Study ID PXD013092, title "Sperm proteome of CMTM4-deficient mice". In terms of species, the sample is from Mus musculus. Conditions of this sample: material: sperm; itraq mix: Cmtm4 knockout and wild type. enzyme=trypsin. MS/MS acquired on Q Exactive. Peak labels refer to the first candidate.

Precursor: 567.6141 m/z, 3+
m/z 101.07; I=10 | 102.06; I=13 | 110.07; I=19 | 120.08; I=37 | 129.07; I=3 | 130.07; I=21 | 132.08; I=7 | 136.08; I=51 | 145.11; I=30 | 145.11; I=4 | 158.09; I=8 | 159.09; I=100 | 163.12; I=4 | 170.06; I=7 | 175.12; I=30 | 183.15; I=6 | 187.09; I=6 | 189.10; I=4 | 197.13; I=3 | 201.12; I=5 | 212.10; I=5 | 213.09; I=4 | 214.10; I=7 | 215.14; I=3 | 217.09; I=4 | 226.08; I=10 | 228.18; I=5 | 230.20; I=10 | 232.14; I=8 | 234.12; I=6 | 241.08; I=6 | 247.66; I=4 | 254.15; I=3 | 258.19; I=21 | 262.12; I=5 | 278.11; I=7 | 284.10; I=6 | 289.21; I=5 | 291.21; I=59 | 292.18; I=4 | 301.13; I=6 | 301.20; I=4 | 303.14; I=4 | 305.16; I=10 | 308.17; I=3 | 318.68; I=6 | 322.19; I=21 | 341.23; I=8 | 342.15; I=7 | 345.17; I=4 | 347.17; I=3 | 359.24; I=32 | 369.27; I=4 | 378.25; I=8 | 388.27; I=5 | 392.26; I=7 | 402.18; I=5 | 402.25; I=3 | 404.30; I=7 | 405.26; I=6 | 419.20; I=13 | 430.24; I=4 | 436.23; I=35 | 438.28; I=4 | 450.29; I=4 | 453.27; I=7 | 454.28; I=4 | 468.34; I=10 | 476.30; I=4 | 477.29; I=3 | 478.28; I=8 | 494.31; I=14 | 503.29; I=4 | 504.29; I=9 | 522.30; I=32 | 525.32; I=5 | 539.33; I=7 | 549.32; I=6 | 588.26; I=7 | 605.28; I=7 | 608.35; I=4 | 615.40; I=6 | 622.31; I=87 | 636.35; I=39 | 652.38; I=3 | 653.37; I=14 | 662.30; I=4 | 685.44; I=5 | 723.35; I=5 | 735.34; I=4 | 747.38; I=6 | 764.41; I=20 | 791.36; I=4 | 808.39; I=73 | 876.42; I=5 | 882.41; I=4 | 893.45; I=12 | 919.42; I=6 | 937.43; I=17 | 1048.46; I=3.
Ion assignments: 175.12 (y1 +R) | 322.19 (y2 +F) | 436.23 (y3 +N) | 622.31 (y4 +W) | 808.39 (y5 +W) | 937.43 (y6 +E) | 258.19 (b1 +[iTRAQ4plex]-I) | 359.24 (b2 +T) | 522.30 (b3 +Y) | 636.35 (b4 +N) | 764.41 (b5 +Q) | 893.45 (b6 +E) | 158.09 (y1-NH3) | 305.16 (y2-NH3) | 419.20 (y3-NH3) | 605.28 (y4-NH3) | 303.14 (y4-NH3²⁺) | 791.36 (y5-NH3) | 919.42 (y6-H2O) | 1048.46 (y7-NH3) | 341.23 (b2-H2O) | 504.29 (b3-H2O) | 747.38 (b5-NH3) | 876.42 (b6-NH3) | 230.20 (a1) | 494.31 (a3) | 608.35 (a4) | 234.12 (internal NF-CO) | 262.12 (internal NF) | 278.11 (internal YN) | 301.13 (internal WN) | 101.07 (imm Q) | 102.06 (imm E) | 120.08 (imm F) | 136.08 (imm Y) | 159.09 (imm W) | 145.11 (tag ion)
Likeliest peptide: [iTRAQ4plex]-ITYNQEWWNFR (confidence 0.99)
PTMs: an iTRAQ 4-plex tag on the N-terminus
Error: -1.4 ppm
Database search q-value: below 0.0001
Species: Mus musculus
Order not fixed by the main ion series: none